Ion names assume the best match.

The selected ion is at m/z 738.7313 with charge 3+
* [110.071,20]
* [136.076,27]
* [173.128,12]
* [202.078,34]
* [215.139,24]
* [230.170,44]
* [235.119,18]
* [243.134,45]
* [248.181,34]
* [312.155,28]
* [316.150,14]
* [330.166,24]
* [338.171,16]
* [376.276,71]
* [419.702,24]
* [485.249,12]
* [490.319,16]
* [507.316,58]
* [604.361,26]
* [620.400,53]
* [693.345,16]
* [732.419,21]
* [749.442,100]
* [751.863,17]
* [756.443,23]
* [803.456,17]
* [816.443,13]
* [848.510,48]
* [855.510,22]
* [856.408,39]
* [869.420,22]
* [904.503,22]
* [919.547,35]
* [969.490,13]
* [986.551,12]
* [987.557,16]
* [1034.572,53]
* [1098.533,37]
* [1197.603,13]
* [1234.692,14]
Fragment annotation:
  136.076 imm. Y
  230.170 whole tag
  376.276 y1
  490.319 y2
  604.361 y3
  693.345 b5
  732.419 y4
  803.456 y5
  856.408 b6
  904.503 y6
  969.490 b7
  1098.533 b8
  1197.603 b9
Candidates: {"[TMT6plex]-SGM[Oxidation]ATYLEVITAQNNK[TMT6plex]": "secure, 99%"}
Mods: a TMT 6/10/11-plex tag on the N-terminus, oxidation on M3 and a TMT 6/10/11-plex tag on K16
Monoisotopic mass: 2213.1768 Da
Intensity explained: 31%
Bonds covered: 11 of 15
Residues whose order the peaks leave open: S1-T5

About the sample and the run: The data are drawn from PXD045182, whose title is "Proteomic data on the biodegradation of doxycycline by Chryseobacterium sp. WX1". Organism(s): Chryseobacterium sp. P567. Sample conditions: strain: WX1; material: cells; time: 24 h; medium: doxycycline degradation medium. Proteins were proteolysed with trypsin. Run on Orbitrap Exploris 480, fragmented with HCD.